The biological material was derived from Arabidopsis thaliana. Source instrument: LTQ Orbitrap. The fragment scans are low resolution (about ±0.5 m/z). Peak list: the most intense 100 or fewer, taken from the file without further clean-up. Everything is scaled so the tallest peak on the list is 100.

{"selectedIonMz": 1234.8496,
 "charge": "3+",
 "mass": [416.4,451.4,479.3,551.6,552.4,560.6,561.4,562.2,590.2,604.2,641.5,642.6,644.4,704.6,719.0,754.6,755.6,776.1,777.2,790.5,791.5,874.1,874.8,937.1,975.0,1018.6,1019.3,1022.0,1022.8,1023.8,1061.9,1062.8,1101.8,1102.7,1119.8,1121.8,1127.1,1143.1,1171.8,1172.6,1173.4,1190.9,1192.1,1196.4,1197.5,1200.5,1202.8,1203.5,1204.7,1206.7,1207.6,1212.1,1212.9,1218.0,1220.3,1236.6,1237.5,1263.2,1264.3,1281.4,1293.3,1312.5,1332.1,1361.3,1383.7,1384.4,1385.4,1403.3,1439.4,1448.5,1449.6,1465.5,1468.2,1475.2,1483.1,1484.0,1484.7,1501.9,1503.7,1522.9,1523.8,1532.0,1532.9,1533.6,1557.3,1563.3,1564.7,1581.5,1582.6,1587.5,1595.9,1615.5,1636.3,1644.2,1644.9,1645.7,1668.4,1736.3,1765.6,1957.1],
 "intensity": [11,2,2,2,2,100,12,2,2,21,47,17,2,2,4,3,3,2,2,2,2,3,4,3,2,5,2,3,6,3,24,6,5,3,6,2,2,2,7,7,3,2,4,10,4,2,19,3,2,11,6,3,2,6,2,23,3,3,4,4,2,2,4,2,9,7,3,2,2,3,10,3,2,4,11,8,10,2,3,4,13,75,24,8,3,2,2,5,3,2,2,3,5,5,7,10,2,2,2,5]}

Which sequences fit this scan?
TEDEDFAEGS[Phospho]EAGYSSSNPVDSAASPPGNIPQPSGR
Posterior probability: 90%
Not ruled out: none found

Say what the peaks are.
416.4 → y4
641.5 → y6
754.6 → y7
1022.8 → y10
1119.8 → y11
560.6 → y11^2+
1206.7 → y12
604.2 → y12^2+
874.1 → y18^2+
1061.9 → y22^2+
1143.1 → y23^2+
1171.8 → y24^2+
1383.7 → y28^2+
1448.5 → y29^2+
1557.3 → y31^2+
590.2 → b5
1532.0 → b30^2+
1736.3 → b34^2+
642.6 → y6 iso1
1023.8 → y10 iso1
1207.6 → y12 iso1

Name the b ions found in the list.
b5, b30 and b34.